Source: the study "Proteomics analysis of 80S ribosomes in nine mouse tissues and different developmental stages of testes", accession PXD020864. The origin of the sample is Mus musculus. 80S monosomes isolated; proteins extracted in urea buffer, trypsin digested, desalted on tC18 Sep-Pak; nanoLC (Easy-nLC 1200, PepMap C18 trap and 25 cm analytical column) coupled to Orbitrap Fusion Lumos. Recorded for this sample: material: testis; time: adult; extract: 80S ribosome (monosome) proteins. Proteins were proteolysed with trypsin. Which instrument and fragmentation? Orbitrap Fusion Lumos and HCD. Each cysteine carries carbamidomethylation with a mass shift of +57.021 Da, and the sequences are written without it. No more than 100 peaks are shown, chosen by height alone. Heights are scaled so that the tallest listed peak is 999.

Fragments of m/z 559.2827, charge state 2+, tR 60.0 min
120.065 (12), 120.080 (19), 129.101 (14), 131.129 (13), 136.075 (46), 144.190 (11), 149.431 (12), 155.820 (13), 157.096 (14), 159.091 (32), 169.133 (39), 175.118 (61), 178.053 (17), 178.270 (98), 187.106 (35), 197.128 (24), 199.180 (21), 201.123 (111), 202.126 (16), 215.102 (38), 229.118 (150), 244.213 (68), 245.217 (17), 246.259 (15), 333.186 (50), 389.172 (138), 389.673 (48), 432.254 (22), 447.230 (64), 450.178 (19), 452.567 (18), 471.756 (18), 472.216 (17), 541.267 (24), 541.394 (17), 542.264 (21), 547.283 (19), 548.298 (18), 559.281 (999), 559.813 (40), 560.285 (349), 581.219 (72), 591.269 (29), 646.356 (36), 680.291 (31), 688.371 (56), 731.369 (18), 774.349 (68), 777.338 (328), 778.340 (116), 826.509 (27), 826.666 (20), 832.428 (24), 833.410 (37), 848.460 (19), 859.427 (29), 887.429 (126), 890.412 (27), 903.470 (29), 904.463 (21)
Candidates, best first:
  DVAWVDGISR, probability 0.90
PTMs: none
Chemical formula: C49H76N14O16
Theoretical neutral mass: 1116.5564 Da
Share of listed intensity explained: 34%
Protein match: Barrier-to-autointegration factor-like protein (Banf2, Q8BVR0)
Organism: Mus musculus
Precursor neutral mass: 1116.551 Da
Residues the ladder does not order: D1-V2, G7-S9
Peak identities: 159.091 [imm. W], 175.118 [y1], 187.106 [a2], 215.102 [b2], 432.254 [y4], 472.216 [b4], 547.283 [y5], 559.281 [p++], 646.356 [y6], 832.428 [y7], 903.470 [y8]